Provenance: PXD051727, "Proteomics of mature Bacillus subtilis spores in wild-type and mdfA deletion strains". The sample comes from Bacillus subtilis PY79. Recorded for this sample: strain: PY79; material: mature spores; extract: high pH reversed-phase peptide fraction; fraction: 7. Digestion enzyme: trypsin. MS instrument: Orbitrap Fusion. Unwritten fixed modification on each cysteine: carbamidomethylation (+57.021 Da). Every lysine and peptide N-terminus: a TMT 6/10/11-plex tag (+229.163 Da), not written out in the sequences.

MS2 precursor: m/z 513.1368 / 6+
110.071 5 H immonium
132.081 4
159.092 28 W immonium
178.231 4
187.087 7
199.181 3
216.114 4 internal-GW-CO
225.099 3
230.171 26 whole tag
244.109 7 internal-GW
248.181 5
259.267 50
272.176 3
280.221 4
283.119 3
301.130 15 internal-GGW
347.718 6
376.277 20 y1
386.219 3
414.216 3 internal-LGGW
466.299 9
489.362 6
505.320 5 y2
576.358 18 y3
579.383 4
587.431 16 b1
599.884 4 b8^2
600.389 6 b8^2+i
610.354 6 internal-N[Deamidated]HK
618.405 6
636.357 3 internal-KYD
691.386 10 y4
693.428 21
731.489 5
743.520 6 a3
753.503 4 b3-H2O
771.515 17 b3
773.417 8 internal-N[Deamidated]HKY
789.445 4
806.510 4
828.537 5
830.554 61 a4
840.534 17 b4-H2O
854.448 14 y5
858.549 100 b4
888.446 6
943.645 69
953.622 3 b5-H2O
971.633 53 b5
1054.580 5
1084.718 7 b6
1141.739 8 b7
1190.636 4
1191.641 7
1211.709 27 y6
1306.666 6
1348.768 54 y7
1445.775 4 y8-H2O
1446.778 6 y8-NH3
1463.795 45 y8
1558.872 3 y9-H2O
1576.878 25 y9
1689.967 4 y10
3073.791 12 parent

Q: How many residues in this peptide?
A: 19 residues long.

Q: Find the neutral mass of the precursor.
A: Evaluating 6 × (m/z − 1.00728) gives 3072.777 Da.

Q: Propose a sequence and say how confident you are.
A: KPSSILGGWIIN[Deamidated]HKYDAEK [0.98]